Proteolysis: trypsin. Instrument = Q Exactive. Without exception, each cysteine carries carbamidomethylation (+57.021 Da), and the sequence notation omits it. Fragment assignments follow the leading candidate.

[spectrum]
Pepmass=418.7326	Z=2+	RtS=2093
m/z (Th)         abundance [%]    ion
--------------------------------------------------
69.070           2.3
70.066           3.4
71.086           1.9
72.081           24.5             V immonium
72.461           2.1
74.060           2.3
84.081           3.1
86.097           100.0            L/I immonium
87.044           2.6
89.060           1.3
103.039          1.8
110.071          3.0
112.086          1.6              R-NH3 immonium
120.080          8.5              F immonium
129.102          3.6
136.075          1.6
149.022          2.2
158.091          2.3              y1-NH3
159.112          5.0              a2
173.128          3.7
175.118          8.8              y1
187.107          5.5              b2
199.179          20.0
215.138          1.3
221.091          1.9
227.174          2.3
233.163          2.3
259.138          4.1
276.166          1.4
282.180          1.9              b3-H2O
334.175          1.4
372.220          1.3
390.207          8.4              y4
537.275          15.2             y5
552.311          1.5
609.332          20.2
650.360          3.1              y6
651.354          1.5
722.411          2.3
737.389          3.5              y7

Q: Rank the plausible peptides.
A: VSIFGSAR
Posterior probability: 99%